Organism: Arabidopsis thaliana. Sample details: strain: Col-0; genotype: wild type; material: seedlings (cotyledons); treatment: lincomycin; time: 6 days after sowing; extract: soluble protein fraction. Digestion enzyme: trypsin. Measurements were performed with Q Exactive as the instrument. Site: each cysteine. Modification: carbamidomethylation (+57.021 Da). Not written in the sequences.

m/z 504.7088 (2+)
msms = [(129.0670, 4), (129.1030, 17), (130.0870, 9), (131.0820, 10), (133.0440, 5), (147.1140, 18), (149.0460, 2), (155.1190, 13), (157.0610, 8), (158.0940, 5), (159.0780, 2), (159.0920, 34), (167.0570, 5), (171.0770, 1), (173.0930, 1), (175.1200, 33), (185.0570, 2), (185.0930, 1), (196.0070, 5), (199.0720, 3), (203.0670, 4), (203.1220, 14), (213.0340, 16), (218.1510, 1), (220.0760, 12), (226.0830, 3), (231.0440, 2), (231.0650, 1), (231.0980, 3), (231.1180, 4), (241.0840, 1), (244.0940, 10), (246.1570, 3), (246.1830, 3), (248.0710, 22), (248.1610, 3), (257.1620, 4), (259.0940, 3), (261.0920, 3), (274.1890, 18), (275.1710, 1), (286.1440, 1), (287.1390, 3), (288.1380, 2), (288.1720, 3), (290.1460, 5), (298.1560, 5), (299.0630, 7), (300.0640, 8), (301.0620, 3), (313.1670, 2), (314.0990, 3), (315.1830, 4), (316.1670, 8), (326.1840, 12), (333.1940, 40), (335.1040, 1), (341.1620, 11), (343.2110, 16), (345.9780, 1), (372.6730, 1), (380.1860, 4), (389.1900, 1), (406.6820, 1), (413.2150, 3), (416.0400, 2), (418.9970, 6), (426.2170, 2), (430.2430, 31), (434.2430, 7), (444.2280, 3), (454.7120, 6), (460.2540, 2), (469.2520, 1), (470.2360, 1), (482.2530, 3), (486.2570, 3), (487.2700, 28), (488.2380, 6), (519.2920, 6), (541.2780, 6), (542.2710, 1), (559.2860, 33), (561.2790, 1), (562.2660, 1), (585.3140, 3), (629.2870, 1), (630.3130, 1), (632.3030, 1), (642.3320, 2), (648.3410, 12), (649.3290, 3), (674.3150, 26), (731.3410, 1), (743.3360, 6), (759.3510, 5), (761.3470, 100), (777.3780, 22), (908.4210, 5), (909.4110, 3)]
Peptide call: SCSDESPAR
Probability: 0.99
Modifications: only the fixed ones
Elemental formula: C37H61N13O18S
Calculated monoisotopic mass: 1007.3978 Da
Error: +5.2 ppm
Intensity explained: 39%
Bond coverage: 7 of 8
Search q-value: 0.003
Observed mass: 1007.403 Da
Peptide ends: one end was not made by the enzyme
Residues the ladder does not order: S1-C2
Matched peaks: 133.0440 (imm. C(cam)); 158.0940 (y1-NH3); 175.1200 (y1); 220.0760 (a2); 246.1570 (y2); 248.0710 (b2); 326.1840 (y3-NH3); 335.1040 (b3); 343.2110 (y3); 413.2150 (y4-NH3); 430.2430 (y4); 541.2780 (y5-H2O); 559.2860 (y5); 674.3150 (y6); 743.3360 (y7-H2O); 761.3470 (y7)